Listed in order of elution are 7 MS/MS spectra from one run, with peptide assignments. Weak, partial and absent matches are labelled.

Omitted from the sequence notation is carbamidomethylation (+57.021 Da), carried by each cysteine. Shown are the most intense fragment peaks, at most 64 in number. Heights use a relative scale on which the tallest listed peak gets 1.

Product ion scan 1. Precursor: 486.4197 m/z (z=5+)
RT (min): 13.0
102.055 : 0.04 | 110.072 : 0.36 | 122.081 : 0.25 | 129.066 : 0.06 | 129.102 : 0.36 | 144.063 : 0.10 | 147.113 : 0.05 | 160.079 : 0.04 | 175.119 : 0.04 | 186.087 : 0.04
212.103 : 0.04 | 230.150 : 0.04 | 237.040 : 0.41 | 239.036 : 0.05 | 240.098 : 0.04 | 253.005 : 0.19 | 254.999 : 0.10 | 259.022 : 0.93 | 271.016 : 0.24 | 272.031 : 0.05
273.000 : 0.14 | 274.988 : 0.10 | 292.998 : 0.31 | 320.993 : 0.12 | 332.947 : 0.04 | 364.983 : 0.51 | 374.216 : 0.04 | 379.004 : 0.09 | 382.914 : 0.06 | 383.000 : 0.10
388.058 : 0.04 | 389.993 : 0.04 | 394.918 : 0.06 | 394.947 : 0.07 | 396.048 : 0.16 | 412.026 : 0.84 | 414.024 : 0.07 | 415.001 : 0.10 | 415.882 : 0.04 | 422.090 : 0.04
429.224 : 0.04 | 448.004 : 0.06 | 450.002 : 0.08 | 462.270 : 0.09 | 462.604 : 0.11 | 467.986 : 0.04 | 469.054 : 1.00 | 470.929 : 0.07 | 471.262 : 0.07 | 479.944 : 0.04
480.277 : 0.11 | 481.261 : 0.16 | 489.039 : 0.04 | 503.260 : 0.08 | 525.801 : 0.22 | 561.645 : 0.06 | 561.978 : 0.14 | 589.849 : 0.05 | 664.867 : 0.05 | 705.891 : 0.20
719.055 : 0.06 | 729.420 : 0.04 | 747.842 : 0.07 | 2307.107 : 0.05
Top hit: unidentified

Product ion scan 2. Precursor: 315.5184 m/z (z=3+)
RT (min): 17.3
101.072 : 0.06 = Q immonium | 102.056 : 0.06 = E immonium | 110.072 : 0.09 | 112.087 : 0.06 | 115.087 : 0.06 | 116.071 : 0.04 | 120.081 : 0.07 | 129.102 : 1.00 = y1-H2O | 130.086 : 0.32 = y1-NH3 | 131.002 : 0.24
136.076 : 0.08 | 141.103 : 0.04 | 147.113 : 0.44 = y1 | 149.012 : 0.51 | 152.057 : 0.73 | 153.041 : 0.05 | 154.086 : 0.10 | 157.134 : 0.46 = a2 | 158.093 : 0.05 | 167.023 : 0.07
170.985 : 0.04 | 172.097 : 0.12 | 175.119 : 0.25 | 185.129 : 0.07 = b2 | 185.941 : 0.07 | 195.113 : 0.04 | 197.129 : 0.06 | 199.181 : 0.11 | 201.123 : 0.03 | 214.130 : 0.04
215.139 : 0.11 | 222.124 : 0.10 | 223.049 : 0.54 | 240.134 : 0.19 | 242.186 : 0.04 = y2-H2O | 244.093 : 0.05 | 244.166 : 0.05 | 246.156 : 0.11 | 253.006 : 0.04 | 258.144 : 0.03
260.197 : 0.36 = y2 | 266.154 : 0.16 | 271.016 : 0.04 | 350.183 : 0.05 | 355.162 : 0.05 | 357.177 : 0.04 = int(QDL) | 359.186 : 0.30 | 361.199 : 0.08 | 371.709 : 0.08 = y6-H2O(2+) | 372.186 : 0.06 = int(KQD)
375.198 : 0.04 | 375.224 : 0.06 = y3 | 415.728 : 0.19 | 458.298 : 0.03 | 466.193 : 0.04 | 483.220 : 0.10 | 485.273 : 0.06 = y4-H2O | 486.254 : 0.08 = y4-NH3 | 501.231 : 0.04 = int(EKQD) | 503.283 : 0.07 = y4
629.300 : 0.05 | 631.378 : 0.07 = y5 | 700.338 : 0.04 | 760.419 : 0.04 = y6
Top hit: ALEKQDLK 98%
Elemental formula: C41H73N11O14 | Calculated mass: 943.5338 Da | Intensity explained: 39% | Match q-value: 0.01

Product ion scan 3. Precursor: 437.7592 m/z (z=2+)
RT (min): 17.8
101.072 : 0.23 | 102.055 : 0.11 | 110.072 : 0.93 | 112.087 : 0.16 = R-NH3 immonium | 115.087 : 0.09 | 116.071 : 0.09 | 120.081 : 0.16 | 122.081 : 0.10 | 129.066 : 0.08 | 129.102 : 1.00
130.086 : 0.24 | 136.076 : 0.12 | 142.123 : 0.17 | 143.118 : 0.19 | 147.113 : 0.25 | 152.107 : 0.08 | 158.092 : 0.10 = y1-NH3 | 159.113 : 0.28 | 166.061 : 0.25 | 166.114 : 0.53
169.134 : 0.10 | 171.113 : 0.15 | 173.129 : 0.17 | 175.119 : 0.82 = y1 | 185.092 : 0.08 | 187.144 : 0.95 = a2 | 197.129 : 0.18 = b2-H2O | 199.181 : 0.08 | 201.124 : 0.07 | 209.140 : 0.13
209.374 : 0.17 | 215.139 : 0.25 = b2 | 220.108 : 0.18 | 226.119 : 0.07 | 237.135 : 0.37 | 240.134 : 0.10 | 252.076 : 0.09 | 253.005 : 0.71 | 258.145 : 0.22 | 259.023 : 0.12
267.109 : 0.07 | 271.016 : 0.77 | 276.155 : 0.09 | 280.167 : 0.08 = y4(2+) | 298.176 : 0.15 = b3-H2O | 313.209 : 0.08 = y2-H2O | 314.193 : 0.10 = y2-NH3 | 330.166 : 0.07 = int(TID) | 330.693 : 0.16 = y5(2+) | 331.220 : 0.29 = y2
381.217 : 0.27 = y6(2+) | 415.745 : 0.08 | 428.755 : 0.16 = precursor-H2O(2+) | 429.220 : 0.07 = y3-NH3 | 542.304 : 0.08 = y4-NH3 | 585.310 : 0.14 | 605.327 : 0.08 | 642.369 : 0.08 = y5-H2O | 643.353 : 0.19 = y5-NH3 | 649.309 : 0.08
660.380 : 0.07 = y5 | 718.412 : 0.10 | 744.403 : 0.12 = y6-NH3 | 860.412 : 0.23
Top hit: LTTIDRR 90%
Elemental formula: C36H67N13O12 | Calculated mass: 873.5032 Da | Intensity explained: 32% | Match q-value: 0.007

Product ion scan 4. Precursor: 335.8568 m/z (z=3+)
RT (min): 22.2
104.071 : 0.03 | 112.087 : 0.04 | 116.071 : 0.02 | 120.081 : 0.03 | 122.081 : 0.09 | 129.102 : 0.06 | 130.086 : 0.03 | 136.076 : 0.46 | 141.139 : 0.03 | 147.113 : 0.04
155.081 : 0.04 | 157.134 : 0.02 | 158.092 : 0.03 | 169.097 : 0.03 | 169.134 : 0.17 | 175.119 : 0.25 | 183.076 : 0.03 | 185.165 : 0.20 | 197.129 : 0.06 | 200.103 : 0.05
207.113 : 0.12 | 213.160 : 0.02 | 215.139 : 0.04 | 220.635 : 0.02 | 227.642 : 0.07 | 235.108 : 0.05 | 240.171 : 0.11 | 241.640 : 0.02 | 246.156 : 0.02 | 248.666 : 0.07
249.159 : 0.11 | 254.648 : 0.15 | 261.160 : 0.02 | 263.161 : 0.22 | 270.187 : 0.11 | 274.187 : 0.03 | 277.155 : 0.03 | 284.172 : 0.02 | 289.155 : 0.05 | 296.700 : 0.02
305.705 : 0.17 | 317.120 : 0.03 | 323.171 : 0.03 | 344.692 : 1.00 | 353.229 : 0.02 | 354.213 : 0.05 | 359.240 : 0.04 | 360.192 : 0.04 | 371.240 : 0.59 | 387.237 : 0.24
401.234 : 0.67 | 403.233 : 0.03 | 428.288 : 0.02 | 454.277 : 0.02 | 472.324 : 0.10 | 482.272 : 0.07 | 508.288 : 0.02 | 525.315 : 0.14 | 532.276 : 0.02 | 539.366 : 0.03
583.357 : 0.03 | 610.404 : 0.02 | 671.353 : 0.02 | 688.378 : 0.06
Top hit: unassigned

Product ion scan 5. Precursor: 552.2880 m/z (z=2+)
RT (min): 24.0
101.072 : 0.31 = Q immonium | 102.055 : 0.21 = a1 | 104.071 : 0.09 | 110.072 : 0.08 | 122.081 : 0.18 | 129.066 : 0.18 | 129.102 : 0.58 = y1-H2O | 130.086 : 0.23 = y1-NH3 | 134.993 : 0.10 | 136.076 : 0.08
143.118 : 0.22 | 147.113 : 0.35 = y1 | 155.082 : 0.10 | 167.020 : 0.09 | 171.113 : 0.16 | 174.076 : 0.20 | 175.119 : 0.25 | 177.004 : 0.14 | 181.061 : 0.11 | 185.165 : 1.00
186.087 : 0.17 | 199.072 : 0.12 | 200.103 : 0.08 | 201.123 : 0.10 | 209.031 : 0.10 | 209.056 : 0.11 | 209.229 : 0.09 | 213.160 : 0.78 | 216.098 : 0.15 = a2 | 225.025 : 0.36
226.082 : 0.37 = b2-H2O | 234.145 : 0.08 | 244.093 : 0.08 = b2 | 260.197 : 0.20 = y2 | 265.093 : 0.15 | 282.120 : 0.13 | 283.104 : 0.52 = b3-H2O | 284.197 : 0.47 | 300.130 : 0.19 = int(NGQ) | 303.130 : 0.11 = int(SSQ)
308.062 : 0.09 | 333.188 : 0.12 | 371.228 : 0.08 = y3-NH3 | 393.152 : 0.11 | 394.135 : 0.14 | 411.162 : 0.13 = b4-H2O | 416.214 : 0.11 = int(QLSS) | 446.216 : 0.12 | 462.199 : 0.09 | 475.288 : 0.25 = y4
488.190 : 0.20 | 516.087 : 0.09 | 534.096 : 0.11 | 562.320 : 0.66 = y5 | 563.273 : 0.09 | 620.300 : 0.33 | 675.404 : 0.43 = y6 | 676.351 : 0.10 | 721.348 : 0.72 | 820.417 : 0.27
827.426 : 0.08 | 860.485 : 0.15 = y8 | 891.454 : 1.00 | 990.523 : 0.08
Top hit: ENGQLSSQLK 98%
Elemental formula: C45H78N14O18 | Calculated mass: 1102.5619 Da | Intensity explained: 35% | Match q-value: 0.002

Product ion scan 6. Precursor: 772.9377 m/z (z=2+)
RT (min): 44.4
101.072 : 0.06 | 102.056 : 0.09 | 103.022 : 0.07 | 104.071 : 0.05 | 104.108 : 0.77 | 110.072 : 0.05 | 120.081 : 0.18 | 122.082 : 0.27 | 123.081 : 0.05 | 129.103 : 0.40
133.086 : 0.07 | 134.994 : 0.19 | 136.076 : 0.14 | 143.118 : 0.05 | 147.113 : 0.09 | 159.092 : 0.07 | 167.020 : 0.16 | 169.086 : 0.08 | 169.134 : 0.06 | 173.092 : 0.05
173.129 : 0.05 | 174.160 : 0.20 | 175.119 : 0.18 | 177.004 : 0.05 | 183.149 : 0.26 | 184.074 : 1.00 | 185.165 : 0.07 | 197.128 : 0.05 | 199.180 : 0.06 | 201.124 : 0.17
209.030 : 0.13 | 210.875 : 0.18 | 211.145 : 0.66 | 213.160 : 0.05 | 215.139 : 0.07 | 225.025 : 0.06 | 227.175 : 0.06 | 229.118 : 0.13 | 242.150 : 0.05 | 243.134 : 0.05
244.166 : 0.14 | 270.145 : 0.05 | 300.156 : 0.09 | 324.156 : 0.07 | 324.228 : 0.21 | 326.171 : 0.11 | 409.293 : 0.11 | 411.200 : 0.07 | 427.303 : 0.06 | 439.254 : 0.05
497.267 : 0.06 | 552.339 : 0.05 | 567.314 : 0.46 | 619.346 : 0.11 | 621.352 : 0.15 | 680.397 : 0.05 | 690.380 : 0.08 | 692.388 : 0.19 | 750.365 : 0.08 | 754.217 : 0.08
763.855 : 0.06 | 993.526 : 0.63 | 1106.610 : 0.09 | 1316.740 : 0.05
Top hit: no confident match

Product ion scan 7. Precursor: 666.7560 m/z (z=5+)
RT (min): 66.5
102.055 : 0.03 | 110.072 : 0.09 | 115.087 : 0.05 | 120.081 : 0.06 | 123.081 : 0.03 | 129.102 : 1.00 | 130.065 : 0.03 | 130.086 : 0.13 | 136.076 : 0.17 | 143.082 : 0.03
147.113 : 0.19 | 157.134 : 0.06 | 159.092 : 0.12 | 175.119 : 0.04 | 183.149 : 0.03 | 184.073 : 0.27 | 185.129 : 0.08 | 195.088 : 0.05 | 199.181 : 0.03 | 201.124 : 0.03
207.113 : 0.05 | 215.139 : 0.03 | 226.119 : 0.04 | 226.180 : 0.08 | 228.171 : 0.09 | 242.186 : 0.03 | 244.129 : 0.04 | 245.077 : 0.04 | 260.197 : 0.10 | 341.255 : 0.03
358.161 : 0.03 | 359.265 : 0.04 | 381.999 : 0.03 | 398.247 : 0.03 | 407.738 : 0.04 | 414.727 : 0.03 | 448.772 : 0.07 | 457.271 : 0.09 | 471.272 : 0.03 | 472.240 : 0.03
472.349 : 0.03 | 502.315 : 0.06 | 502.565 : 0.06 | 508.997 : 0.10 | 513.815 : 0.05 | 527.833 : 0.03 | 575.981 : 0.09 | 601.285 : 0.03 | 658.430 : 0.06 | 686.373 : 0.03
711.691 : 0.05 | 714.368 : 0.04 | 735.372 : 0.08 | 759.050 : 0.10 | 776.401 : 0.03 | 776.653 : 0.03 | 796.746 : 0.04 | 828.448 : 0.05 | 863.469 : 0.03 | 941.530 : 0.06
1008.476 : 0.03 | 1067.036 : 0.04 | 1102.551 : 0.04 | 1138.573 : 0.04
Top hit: unassigned

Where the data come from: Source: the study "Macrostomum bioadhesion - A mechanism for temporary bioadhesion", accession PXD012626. The sample was sourced from Macrostomum lignano. The sample: strain: DV1. Digestion protease: trypsin. These are HCD spectra acquired on Q Exactive.